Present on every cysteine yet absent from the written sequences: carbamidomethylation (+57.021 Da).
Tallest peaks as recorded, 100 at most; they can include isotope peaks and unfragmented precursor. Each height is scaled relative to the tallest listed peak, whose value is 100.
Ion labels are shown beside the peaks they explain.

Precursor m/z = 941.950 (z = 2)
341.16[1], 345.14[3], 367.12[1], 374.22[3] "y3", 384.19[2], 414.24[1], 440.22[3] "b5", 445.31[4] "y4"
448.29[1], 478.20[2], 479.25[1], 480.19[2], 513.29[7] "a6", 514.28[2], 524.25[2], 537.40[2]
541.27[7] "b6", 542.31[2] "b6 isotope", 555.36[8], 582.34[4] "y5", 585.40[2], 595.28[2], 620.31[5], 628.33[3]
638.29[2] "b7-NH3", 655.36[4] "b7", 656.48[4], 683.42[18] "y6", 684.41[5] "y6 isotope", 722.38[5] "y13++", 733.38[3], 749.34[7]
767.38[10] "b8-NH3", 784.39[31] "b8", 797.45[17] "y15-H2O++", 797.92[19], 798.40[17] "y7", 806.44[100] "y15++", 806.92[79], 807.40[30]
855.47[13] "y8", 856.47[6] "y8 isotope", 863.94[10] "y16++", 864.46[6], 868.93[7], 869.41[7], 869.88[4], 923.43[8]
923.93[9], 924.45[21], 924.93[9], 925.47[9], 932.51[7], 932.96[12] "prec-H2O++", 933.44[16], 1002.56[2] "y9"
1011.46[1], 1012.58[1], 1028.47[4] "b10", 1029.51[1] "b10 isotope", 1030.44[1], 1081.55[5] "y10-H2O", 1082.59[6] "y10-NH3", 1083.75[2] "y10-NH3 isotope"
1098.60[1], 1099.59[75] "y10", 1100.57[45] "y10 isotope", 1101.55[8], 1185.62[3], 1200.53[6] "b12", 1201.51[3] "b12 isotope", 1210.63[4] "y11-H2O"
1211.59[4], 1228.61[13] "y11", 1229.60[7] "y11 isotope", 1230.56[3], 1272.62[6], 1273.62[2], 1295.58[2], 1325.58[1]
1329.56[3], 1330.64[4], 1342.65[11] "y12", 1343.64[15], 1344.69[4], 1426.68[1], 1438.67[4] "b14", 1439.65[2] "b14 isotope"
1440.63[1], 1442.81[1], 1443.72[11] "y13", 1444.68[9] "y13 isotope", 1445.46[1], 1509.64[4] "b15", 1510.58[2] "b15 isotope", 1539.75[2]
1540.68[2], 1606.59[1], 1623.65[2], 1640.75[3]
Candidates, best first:
#1 VGDPATNEPFGDTHANLK	99%
Molecular formula: C81H123N23O29
Cleavages seen: 13 of 17
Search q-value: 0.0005
Protein match: Rubrerythrin (BAE27_10425, A0A1E7Z0M3)
Protein positions: 66-83
Measured neutral mass: 1881.885 Da

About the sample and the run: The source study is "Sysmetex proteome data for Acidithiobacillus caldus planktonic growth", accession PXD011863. Material from Acidithiobacillus caldus was analysed. Sample conditions: material: planktonic cells. Enzyme: trypsin. Acquisition instrument: LTQ Orbitrap Elite. Low-resolution MS/MS; allow 0.5 m/z on fragment masses.